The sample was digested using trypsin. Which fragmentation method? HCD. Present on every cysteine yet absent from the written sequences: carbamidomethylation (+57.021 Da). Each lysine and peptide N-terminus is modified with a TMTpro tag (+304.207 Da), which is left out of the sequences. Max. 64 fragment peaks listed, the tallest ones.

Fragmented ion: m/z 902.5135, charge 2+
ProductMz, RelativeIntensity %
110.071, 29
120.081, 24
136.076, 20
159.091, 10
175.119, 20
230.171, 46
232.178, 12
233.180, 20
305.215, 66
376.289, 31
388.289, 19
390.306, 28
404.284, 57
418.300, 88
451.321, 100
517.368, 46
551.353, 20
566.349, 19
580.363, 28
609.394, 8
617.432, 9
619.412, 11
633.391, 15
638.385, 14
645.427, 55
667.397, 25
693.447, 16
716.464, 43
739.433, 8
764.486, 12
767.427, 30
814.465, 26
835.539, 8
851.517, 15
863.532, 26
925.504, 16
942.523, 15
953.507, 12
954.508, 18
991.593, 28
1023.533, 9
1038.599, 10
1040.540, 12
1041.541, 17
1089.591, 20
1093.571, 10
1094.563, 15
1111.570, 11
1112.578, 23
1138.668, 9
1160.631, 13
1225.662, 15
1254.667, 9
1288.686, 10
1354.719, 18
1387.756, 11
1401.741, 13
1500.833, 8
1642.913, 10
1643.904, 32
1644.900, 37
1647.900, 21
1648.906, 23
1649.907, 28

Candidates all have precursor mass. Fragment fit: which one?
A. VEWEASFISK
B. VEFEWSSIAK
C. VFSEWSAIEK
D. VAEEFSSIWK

Choice C, VFSEWSAIEK.

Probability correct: 99%
Peak labels: {"120.081": "F immonium", "159.091": "W immonium", "305.215": "cleaved tag", "376.289": "a(1)", "404.284": "b(1)", "451.321": "y(1)", "551.353": "b(2)", "580.363": "y(2)", "638.385": "b(3)", "693.447": "y(3)", "739.433": "a(4)", "764.486": "y(4)", "767.427": "b(4)", "851.517": "y(5)", "953.507": "b(5)", "1040.540": "b(6)", "1093.571": "b(7)-H2O", "1111.570": "b(7)"}